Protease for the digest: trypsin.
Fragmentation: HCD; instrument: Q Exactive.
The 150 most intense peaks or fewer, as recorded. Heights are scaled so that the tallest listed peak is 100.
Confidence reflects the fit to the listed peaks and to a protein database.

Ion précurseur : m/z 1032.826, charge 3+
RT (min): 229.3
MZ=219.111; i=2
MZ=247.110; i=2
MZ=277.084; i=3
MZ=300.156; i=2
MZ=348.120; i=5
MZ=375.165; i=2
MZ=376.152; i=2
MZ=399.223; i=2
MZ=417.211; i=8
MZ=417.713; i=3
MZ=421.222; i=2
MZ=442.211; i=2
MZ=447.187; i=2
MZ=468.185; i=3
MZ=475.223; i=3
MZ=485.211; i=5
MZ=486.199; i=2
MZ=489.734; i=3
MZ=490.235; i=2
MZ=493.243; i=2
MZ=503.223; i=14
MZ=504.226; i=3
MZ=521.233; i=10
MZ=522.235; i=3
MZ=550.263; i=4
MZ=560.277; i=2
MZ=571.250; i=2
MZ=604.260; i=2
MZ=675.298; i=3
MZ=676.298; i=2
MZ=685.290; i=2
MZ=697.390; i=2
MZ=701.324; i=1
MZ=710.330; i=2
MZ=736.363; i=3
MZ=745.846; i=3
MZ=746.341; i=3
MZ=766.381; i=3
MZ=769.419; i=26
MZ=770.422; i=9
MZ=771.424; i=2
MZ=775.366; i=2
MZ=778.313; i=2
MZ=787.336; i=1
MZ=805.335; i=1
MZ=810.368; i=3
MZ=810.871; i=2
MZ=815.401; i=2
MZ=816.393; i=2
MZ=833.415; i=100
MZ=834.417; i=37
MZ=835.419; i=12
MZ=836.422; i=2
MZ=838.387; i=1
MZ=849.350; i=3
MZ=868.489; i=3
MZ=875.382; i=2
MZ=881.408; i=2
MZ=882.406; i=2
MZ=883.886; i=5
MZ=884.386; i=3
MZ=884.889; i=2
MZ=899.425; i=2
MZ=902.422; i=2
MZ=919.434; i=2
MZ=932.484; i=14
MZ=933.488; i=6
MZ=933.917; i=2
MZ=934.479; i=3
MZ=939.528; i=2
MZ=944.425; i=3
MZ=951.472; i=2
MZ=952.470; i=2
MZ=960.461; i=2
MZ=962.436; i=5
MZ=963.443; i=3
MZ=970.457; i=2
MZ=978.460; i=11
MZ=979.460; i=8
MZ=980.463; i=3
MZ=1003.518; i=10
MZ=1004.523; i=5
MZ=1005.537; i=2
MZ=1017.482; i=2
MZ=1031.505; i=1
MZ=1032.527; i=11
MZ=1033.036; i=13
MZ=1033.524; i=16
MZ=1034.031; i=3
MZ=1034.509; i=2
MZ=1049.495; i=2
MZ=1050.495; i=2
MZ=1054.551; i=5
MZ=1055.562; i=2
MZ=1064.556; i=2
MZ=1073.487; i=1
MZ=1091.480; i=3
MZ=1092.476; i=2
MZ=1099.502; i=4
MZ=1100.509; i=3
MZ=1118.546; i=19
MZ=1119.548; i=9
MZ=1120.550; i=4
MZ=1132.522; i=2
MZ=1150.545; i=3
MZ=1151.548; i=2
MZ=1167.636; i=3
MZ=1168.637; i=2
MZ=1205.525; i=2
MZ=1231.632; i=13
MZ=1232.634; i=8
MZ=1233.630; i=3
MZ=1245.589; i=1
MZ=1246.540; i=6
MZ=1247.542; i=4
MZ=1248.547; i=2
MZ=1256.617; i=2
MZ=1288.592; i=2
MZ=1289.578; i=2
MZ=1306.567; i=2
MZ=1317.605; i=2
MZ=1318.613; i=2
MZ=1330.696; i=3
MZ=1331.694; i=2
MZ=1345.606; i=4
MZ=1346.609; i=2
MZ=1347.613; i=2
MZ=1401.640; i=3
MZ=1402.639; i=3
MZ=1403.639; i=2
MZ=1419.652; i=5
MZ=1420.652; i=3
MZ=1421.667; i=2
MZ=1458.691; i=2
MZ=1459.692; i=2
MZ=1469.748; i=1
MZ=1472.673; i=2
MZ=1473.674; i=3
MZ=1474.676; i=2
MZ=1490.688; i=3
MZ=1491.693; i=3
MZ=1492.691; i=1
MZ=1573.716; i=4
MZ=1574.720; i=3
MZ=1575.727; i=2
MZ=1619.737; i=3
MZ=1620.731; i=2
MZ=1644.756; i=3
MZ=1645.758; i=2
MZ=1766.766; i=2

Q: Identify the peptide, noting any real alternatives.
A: GTSFGAPC(cam)ALENTLAEM(ox)VIDAVPSVEM(ox)VR (confidence 0.99)

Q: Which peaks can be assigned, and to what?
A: 833.415 = y_7+, 834.417 = y_7+ M+1, 769.419 = y_7-CH4SO+, 1118.546 = y_10+, 932.484 = y_8+, 503.223 = b_6-H2O+, 1231.632 = y_11+, 835.419 = y_7+ M+2, 521.233 = b_6+, 1003.518 = y_9+, 1119.548 = y_10+ M+1, 770.422 = y_7-CH4SO+ M+1, 417.211 = y_7++, 1232.634 = y_11+ M+1, 933.488 = y_8+ M+1, 348.120 = internal-AEM(ox), 1419.652 = b_14+, 1004.523 = y_9+ M+1, 1054.551 = y_10-CH4SO+, 962.436 = b_10+, 1120.550 = y_10+ M+2, 550.263 = y_4+, 1167.636 = y_11-CH4SO+, 1401.640 = b_14-H2O+, 1490.688 = b_15+, 475.223 = internal-M(ox)VID, 504.226 = b_6-H2O+ M+1, 1402.639 = b_14-H2O+ M+1, 1420.652 = b_14+ M+1, 868.489 = y_8-CH4SO+, 736.363 = y_6+, 1091.480 = b_11+, 277.084 = internal-EM(ox), 1330.696 = y_12+, 944.425 = b_10-H2O+, 849.350 = b_9+, 1619.737 = b_16+, 522.235 = b_6+ M+1, 417.713 = y_7++ M+1, 1233.630 = y_11+ M+2, 1473.674 = b_15-NH3+, 1491.693 = b_15+ M+1, 963.443 = b_10+ M+1, 300.156 = internal-IDA, 939.528 = y_9-CH4SO+, 836.422 = y_7+ M+3, 1620.731 = b_16+ M+1, 376.152 = internal-EM(ox)V, 1306.567 = b_13+, 1168.637 = y_11-CH4SO+ M+1, 447.187 = internal-AEM(ox)V, 571.250 = internal-PC(cam)ALE, 1055.562 = y_10-CH4SO+ M+1, 1421.667 = b_14+ M+2, 778.313 = b_8+, 1205.525 = b_12+, 1403.639 = b_14-H2O+ M+2, 375.165 = b_4-H2O+, 1472.673 = b_15-H2O+, 442.211 = internal-PC(cam)AL, 816.393 = y_7-NH3+, 685.290 = internal-PC(cam)ALEN, 1092.476 = b_11+ M+1, 1331.694 = y_12+ M+1, 1474.676 = b_15-NH3+ M+1, 771.424 = y_7-CH4SO+ M+2, 815.401 = y_7-H2O+, 399.223 = internal-VIDA, 1766.766 = b_17+, 421.222 = y_3+, 247.110 = internal-M(ox)V, 1492.691 = b_15+ M+2

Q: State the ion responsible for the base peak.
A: The ion observed at m/z 833.415 is y_7+. It represents the last 7 residues (PSVEMVR), charge 1+.

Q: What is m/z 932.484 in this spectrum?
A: The ion observed at m/z 932.484 is y_8+. It represents the last 8 residues (VPSVEMVR), charge 1+.

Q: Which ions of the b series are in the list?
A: b6, b8, b9, b10, b11, b12, b13, b14, b15, b16 and b17.

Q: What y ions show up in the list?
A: y3, y4, y6, y7, y8, y9, y10, y11 and y12.